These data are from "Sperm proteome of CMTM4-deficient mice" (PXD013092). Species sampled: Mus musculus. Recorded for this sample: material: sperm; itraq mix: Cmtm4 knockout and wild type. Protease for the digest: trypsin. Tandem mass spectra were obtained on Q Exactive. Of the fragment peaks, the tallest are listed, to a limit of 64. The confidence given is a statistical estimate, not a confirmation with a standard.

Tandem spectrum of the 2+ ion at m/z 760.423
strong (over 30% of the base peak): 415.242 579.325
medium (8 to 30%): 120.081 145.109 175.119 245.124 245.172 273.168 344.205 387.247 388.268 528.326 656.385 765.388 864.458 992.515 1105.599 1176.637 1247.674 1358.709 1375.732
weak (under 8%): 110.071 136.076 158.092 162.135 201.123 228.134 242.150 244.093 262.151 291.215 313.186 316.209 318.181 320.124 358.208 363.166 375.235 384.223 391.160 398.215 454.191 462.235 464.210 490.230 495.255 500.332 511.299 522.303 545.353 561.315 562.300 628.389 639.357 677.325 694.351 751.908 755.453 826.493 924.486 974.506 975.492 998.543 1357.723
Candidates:
#1 (itraq4)-QAALQVADGFISR: 0.99
Modifications: an iTRAQ 4-plex tag on the N-terminus
Molecular formula: C64[13C]3H110N19[15N]O20
Theoretical neutral mass: 1518.8276 Da
Matched intensity: 86%
Cleavages seen: 12 of 12
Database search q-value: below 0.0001
Source protein: Macrophage-capping protein (Capg, P24452)
Taxon: Mus musculus
Order taken from the database: none
Peaks accounted for: 120.081 (immonium F), 145.109 (whole tag), 158.092 (y1-NH3+), 175.119 (y1+), 201.123 (int. IS), 228.134 (int. QV), 242.150 (int. LQ), 244.093 (int. ADG), 245.124 (y2-NH3+), 245.172 (a1+), 262.151 (y2+), 273.168 (b1+), 313.186 (int. ALQ), 316.209 (a2+), 318.181 (int. GFI), 320.124 (int. DGF), 344.205 (b2+), 358.208 (y3-NH3+), 375.235 (y3+), 384.223 (int. AALQ), 387.247 (a3+), 391.160 (int. ADGF), 398.215 (b3-NH3+), 415.242 (b3+), 500.332 (a4+), 511.299 (b4-NH3+), 522.303 (y4+), 528.326 (b4+), 561.315 (y5-H2O+), 562.300 (y5-NH3+), 579.325 (y5+), 628.389 (a5+), 639.357 (b5-NH3+), 656.385 (b5+), 677.325 (y6-NH3+), 694.351 (y6+), 751.908 (precursor-NH3++), 755.453 (b6+), 765.388 (y7+), 826.493 (b7+), 864.458 (y8+), 924.486 (b8-NH3+), 974.506 (y9-H2O+), 975.492 (y9-NH3+), 992.515 (y9+), 998.543 (b9+), 1105.599 (y10+), 1176.637 (y11+), 1247.674 (y12+)